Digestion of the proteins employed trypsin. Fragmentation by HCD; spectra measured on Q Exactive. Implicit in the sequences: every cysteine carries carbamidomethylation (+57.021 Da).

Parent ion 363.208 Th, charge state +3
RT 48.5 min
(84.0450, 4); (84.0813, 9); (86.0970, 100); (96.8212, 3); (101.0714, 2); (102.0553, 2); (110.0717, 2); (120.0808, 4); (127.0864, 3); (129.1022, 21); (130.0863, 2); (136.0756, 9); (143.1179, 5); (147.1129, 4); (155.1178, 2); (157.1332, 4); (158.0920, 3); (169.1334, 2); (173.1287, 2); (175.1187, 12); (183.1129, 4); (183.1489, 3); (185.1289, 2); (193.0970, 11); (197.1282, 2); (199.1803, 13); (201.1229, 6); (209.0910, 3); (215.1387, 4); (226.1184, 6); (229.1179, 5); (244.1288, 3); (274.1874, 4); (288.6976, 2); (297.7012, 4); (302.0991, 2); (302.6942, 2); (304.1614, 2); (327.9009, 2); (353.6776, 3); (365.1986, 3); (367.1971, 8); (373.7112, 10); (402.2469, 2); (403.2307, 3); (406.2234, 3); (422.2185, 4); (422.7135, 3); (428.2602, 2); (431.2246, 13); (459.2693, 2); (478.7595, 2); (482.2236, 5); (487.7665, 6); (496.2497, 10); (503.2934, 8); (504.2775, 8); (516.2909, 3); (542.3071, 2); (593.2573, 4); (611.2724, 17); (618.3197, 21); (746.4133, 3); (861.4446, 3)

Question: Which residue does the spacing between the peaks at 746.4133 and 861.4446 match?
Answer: A gap of 115.0313 fits aspartate (D), residue mass 115.0269.

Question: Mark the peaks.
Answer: 175.1187 y1, 274.1874 y2, 402.2469 y3, 503.2934 y4, 618.3197 y5, 746.4133 y6, 373.7112 y6^2, 861.4446 y7, 431.2246 y7^2, 487.7665 y8^2, 158.0920 y1-17, 365.1986 y6-17^2, 422.2185 y7-18^2, 422.7135 y7-17^2, 478.7595 y8-18^2, 199.1803 a2, 201.1229 ID-28 internal, 229.1179 ID internal, 244.1288 DK internal, 84.0450 imm. Q-17, 84.0813 imm. K-17, 86.0970 imm. L/I, 101.0714 imm. Q

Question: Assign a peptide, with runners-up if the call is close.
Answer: LIDKDTQVR (99%)

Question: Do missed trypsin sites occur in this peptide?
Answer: 1 altogether: after K4.

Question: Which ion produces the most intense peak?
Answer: Ion: imm. L/I. m/z: 86.0970. Corresponds to the immonium ion of leucine or isoleucine.